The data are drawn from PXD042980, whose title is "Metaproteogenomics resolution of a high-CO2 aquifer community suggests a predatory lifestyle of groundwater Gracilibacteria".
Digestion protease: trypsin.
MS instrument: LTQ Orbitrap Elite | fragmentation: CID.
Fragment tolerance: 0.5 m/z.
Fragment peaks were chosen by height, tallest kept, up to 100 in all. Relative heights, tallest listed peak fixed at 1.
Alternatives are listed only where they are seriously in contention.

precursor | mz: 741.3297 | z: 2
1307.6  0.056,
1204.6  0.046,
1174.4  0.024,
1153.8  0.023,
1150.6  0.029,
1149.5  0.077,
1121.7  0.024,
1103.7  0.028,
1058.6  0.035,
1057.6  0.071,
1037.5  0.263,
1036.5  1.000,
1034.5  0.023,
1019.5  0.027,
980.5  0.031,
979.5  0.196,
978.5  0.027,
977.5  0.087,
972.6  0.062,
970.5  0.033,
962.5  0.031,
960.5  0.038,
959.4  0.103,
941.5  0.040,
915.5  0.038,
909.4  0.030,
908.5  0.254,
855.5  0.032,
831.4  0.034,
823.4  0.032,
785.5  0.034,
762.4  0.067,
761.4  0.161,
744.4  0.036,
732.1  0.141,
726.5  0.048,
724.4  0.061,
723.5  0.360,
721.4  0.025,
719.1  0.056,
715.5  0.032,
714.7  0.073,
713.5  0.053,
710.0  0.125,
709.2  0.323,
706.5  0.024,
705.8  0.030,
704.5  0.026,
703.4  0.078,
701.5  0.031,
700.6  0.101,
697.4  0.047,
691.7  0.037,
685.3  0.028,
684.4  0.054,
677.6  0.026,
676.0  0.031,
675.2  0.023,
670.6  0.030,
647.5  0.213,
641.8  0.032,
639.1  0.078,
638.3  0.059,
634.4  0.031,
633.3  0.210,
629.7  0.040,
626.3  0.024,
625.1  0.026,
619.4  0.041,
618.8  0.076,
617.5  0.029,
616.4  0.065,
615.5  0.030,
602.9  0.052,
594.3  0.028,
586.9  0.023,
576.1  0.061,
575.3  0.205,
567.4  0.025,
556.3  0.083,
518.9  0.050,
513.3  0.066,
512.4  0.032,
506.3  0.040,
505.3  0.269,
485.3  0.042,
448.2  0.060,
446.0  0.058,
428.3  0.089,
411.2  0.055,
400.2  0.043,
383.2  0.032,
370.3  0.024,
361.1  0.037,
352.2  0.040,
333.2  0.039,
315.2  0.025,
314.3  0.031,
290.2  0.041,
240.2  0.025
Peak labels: 290.2 [y2], 333.2 [b4], 361.1 [y3], 428.3 [b5-H2O], 448.2 [y4], 485.3 [b6-H2O], 505.3 [y5], 506.3 [y5 M+1], 556.3 [b7-H2O], 575.3 [y11++], 633.3 [y6], 634.4 [y6 M+1], 647.5 [y13++], 703.4 [b8-H2O], 704.5 [b8-H2O M+1], 721.4 [b8], 732.1 [prec-H2O++], 744.4 [y7-NH3], 761.4 [y7], 762.4 [y7 M+1], 831.4 [b9-H2O], 908.5 [y8], 909.4 [y8 M+1], 959.4 [b10-H2O], 960.5 [b10-H2O M+1], 977.5 [b10], 978.5 [b10 M+1], 979.5 [y9], 980.5 [y9 M+1], 1034.5 [b11], 1036.5 [y10], 1037.5 [y10 M+1], 1121.7 [b12], 1149.5 [y11], 1150.6 [y11 M+1], 1307.6 [b14]
Peptide matches:
* GMGSIGAM[+15.9949]QQGSADR: 0.98
PTMs: oxidation on M8; Molecular formula: C56H96N20O23S2; Calculated mass: 1480.6399 Da; Intensity explained: 56%; Backbone bonds with an ion: 12 of 14; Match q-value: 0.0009; Stretches of unproven order: G1-M2, G3-S4